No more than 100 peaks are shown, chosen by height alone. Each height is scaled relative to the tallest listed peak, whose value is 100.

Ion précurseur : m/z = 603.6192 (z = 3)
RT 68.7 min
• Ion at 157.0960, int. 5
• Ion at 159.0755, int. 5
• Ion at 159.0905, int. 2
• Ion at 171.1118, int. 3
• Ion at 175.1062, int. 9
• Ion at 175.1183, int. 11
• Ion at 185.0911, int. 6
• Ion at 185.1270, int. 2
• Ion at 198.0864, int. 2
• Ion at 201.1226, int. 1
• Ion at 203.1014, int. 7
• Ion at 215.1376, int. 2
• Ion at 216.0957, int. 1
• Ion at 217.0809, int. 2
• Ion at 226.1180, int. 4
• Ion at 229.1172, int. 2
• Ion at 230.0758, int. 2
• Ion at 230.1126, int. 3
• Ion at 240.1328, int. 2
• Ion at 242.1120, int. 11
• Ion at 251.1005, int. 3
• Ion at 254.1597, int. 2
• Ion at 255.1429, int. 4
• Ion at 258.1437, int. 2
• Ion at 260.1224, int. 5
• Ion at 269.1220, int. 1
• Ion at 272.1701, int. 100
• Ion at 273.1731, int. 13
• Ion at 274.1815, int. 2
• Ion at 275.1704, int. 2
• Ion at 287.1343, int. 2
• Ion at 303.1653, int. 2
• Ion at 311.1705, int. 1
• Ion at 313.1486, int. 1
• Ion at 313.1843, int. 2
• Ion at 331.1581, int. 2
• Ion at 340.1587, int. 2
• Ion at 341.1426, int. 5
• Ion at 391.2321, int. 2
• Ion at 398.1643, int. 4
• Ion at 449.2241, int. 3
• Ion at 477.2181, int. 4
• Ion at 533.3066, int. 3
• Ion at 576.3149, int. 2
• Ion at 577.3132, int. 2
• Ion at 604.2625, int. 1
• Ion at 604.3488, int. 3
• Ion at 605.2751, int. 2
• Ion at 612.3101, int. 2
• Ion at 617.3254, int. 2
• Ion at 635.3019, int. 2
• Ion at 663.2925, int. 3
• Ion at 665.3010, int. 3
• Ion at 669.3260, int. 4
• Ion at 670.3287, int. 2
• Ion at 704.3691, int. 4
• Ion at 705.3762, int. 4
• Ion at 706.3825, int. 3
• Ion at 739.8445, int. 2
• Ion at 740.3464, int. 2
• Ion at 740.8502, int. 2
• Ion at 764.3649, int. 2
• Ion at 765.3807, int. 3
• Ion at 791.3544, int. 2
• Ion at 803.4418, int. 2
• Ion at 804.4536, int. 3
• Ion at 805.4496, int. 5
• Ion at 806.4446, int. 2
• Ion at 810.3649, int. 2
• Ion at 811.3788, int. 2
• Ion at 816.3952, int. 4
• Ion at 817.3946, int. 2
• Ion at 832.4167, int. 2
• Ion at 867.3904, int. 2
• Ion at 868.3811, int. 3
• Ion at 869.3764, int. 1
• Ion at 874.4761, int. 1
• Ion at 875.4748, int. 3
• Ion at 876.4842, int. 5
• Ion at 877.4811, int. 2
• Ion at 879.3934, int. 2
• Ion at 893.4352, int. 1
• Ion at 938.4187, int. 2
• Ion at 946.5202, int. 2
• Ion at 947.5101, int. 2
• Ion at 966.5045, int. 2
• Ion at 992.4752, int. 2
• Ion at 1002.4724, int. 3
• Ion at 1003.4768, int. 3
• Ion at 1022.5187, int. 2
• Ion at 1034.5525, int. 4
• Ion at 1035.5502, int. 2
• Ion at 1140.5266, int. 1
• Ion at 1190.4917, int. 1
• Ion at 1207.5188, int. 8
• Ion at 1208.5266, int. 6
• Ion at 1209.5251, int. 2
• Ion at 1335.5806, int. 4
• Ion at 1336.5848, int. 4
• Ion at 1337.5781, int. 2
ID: TTGAPQNHWFGPAGDPR [very high]
Mods: none; Mass error: -1.8 ppm; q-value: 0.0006
Assignments: 159.08 int. TG | 159.09 imm(W) | 175.11 a2 | 175.12 y1 | 185.09 b2-H2O | 203.10 b2 | 226.12 int. PQ | 230.11 int. TGA | 242.11 b3-H2O | 254.16 y2-H2O | 255.14 y2-NH3 | 260.12 b3 | 272.17 y2 | 273.17 y2 isotope | 303.17 a4 | 313.15 b4-H2O | 331.16 b4 | 340.16 int. PQN | 341.14 int. PAGD | 477.22 int. PQNH | 612.31 y6 | 663.29 int. PQNHW | 669.33 y7 | 670.33 y7 isotope | 739.84 y13++ | 740.35 y13++ isotope | 740.85 y13++ 2nd isotope | 810.36 int. PQNHWF | 816.40 y8 | 817.39 y8 isotope | 1002.47 y9 | 1003.48 y9 isotope

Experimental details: Protease: trypsin. Instrument for these spectra: Q Exactive.